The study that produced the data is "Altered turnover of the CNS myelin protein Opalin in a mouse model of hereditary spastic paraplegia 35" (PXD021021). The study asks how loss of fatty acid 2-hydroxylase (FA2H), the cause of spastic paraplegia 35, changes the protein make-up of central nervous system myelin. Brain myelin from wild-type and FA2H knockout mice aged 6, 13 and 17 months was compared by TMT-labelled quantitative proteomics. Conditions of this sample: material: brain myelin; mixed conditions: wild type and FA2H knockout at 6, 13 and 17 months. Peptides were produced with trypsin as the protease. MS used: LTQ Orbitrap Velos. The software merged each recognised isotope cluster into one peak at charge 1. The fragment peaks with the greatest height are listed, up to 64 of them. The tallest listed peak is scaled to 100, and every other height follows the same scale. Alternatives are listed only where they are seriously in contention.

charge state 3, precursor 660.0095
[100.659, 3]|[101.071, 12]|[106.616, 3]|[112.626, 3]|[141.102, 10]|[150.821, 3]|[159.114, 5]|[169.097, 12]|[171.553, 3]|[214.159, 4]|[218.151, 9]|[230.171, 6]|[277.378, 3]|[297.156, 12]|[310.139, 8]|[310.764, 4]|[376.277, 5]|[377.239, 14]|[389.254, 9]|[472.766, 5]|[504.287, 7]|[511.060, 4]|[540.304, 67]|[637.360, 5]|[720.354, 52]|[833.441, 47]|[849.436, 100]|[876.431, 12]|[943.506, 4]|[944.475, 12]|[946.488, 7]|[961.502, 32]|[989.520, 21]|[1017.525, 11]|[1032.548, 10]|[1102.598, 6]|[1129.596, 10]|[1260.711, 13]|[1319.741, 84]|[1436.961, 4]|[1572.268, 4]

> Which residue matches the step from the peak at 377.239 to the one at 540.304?
The peaks are 163.065 apart, matching tyrosine (Y) with residue mass 163.063.

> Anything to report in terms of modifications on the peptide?
Yes. The peptide carries the following: a TMT 6/10/11-plex tag on the N-terminus.

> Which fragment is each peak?
ion	m/z
y3 +ITR	389.254
y4 +D	504.287
y6 +SE	720.354
y7 +L	833.441
y8 +Q	961.502
y9 +A	1032.548
y10 +P	1129.596
b1 +(tmt)-F	377.239
b2 +Y	540.304
b3 +P	637.360
b5 +PD	849.436
b6 +P	946.488
b7 +A	1017.525
y8-H2O	943.506
y8-NH3	944.475
parent^2	989.520
PA-CO internal	141.102
PA internal	169.097
PAQ internal	297.156
PPD internal	310.139
Q immonium	101.071
intact tag	230.171

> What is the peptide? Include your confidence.
1) (tmt)-FYPPDPAQLSEDITR - 0.99

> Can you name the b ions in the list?
b1, b2, b3, b5, b6 and b7.

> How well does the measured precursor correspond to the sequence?
Error in ppm: +1.0 (calculated m/z 660.0088).

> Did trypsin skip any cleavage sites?
There are none.